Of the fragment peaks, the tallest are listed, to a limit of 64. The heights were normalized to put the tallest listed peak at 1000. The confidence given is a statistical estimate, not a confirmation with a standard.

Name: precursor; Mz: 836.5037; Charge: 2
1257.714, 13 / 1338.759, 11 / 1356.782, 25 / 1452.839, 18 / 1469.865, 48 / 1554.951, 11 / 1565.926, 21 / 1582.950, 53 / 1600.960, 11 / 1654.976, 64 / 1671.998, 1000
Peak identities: b10 1257.71 | b11 +V 1356.78 | b12 +I 1469.87 | b13 +I 1582.95 | b11-H2O 1338.76 | b12-NH3 1452.84 | b13-NH3 1565.93 | a13 1554.95 | precursor 1672.00
Peptide: RNFERNKAIKVIIA
Assignment confidence: 90%
Modified residues: none
Elemental formula: C75H130N24O19
Calculated mass: 1670.9944 Da
Intensity explained: 94%
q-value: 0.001
Order not fixed by the main ion series: R1-K10

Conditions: Species: Homo sapiens. Conditions of this sample: strain: C1R.B*07:02; material: B-lymphoblastoid cells; genotype: transfected with HLA-B*07:02; treatment: uninfected; extract: HLA class I peptides immunopurified with W6/32 antibody; fraction: pool 7. No digest: the peptides were measured without adding a protease. Instrument = Q Exactive.